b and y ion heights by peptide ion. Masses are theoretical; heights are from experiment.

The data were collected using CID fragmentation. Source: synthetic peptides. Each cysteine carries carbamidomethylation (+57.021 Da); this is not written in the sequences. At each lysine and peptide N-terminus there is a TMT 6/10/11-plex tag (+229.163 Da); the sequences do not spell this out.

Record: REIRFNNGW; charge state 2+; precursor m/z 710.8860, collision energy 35
205.097 4 [y1] / 376.162 6 [y3] / 386.271 48 [b1] / 392.753 10 [b4++] / 453.733 4 [y7++] / 466.287 14 [b5++] / 490.204 6 [y4] / 515.314 46 [b2] /
518.254 6 [y8++] / 523.309 44 [b6++] / 580.330 52 [b7++] / 608.841 100 [b8++] / 628.398 24 [b3] / 637.273 24 [y5] / 784.499 16 [b4] / 793.374 14 [y6] /
906.458 78 [y7] / 931.568 4 [b5] / 1035.501 36 [y8] / 1045.610 6 [b6] / 1216.675 4 [b8]

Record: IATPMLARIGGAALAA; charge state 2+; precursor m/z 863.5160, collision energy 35
343.254 27 [b1] / 414.291 30 [b2] / 515.339 36 [b3] / 530.293 2 [y7] / 542.331 5 [b8++] / 598.873 1 [b9++] / 606.350 1 [y13++] / 612.392 1 [b4] /
627.384 3 [b10++] / 643.377 2 [y8] / 655.894 3 [b11++] / 656.874 2 [y14++] / 691.413 11 [b12++] / 692.392 6 [y15++] / 726.932 35 [b13++] / 743.432 14 [b5] /
783.474 99 [b14++] / 799.478 8 [y9] / 818.992 72 [b15++] / 870.516 5 [y10] / 927.553 7 [b7] / 983.600 7 [y11] / 1083.655 4 [b8] / 1114.640 6 [y12] /
1196.739 3 [b9] / 1211.693 100 [y13] / 1253.760 1 [b10] / 1312.741 29 [y14] / 1381.819 2 [b12] / 1383.778 56 [y15] / 1452.856 3 [b13]

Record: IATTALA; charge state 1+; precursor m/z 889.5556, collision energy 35
343.254 15 [b1] / 414.291 15 [b2] / 515.339 15 [b3] / 616.387 25 [b4] / 687.424 69 [b5] / 800.508 100 [b6]

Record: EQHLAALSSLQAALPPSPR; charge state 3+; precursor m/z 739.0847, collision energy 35
440.248 1 [b6++] / 553.309 44 [y5] / 666.393 3 [y6] / 704.401 5 [y14++] / 775.430 16 [b13++] / 808.451 2 [b5] / 831.972 100 [b14++] / 880.499 1 [b15++] /
936.526 1 [y9] / 972.541 4 [b17++]

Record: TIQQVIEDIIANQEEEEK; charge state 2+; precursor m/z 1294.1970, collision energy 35
376.276 12 [y1] / 444.302 16 [b2] / 505.318 12 [y2] / 572.361 21 [b3] / 634.361 16 [y3] / 659.838 11 [y9++] / 700.419 47 [b4] / 763.404 19 [y4] /
799.488 51 [b5] / 892.446 16 [y5] / 894.957 5 [y13++] / 912.572 32 [b6] / 944.491 2 [y14++] / 1008.520 4 [y15++] / 1020.505 33 [y6] / 1041.614 35 [b7] /
1134.548 35 [y7] / 1156.641 100 [b8] / 1205.585 74 [y8] / 1269.725 56 [b9] / 1318.669 33 [y9] / 1382.809 42 [b10] / 1431.753 46 [y10] / 1453.846 19 [b11] /
1546.780 28 [y11] / 1567.889 7 [b12] / 1675.822 21 [y12] / 1788.906 25 [y13] / 1887.975 11 [y14]

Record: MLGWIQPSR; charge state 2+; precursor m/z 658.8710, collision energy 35
244.135 1 [y4++] / 359.204 22 [y3] / 361.211 48 [b1] / 474.295 32 [b2] / 487.262 11 [y4] / 531.316 27 [b3] / 600.346 23 [y5] / 717.396 62 [b4] /
786.426 21 [y6] / 830.480 57 [b5] / 843.447 84 [y7] / 956.531 80 [y8] / 958.538 100 [b6] / 1142.623 15 [b8]